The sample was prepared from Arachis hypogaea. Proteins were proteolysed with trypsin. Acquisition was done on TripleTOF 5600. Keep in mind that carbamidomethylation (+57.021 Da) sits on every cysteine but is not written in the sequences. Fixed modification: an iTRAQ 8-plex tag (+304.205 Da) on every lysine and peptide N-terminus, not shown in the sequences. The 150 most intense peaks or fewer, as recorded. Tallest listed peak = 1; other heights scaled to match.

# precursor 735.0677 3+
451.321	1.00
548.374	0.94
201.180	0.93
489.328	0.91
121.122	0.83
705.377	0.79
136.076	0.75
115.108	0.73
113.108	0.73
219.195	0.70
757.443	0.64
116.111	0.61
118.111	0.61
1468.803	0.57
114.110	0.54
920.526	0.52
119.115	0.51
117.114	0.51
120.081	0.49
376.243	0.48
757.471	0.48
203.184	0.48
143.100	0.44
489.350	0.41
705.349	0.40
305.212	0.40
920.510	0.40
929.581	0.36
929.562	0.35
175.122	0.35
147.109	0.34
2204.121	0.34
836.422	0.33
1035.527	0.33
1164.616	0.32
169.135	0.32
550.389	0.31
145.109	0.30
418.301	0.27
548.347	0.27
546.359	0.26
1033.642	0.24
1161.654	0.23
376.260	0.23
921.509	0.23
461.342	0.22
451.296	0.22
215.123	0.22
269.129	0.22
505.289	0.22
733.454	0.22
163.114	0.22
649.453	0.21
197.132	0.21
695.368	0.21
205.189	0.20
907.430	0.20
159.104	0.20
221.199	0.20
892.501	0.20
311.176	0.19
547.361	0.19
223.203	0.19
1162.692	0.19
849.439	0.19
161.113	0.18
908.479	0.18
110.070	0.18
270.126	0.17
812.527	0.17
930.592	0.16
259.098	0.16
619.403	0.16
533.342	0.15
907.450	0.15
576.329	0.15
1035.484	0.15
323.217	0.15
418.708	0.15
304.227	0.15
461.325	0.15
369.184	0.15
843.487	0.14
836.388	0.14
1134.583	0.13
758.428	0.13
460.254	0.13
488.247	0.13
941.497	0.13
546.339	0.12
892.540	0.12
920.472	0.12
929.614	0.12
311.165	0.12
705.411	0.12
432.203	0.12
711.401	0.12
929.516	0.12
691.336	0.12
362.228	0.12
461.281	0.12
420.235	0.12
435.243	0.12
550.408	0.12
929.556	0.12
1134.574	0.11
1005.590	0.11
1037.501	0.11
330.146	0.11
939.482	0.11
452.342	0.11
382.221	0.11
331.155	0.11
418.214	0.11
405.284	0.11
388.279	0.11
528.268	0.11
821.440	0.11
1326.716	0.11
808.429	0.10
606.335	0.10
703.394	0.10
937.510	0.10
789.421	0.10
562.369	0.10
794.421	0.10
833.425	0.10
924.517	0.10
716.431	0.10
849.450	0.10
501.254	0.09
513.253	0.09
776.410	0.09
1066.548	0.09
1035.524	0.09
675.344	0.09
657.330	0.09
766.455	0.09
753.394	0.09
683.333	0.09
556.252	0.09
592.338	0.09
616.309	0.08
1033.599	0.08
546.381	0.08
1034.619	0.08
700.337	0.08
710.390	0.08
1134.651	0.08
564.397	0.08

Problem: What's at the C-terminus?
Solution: K (lysine).

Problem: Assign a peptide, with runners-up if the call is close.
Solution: AEAEMAQVGAEYVVK (firm)

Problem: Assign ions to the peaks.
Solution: 451.321 y1 +K, 550.389 y2 +V, 649.453 y3 +V, 812.527 y4 +Y, 376.243 b1 +A, 505.289 b2 +E, 576.329 b3 +A, 705.377 b4 +E, 836.422 b5 +M, 907.450 b6 +A, 1035.527 b7 +Q, 1134.574 b8 +V, 548.347 a3, 136.076 Y immonium, 305.212 tag ion, 113.108 tag reporter, 114.110 tag reporter, 115.108 tag reporter, 116.111 tag reporter, 117.114 tag reporter, 118.111 tag reporter, 119.115 tag reporter, 121.122 tag reporter

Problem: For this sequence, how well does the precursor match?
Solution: Expected m/z 735.0678; deviation -0.1 ppm.

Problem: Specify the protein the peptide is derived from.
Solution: soluble epoxide hydrolase (Ahy_B06g080999, A0A444YJW9), residues 486 to 500.

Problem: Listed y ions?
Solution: y1, y2, y3 and y4.